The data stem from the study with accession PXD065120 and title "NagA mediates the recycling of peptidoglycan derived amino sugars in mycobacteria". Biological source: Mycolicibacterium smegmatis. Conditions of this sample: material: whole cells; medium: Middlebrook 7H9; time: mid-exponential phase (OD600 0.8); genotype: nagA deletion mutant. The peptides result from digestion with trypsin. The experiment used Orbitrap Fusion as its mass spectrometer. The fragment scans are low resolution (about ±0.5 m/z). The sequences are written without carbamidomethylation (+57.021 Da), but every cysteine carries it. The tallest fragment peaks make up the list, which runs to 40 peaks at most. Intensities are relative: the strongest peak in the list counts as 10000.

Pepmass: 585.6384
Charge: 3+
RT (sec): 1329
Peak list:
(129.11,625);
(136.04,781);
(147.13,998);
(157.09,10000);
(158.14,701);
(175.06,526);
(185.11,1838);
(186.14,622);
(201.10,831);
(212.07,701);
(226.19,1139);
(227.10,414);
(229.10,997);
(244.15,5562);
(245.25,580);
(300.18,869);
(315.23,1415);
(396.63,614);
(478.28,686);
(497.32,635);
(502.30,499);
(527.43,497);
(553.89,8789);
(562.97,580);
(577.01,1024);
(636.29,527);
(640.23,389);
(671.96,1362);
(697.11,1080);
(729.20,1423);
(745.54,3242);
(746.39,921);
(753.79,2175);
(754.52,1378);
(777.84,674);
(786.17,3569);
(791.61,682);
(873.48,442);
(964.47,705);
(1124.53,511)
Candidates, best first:
  AINNAM(ox)GGHKPAVYAPK (99%)
Molecular formula: C77H123N23O22S; Precursor error: -0.0 ppm; Share of listed intensity explained: 73%; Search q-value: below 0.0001; Source protein: 3-oxoacyl-[acyl-carrier-protein] synthase 2 (MSMEG_4328, A0R0B5); Residues: 325-341; Organism: Mycolicibacterium smegmatis; Precursor neutral mass: 1753.893 Da; Stretches of unproven order: A1-I2, G7-H9, P11-V13
Assigned peaks: y1 147.13, y2 244.15, y3 315.23, y4 478.28, y7 745.54, y8 873.48, y11 1124.53, y11^2+ 562.97, y12^2+ 636.29, y13^2+ 671.96, y14^2+ 729.20, y15^2+ 786.17, b2 185.11, y1-18 129.11, y2-18 226.19, a2 157.09, b11^2+ or y11-18^2+ 553.89, imm. Y 136.04, y7 M+1 746.39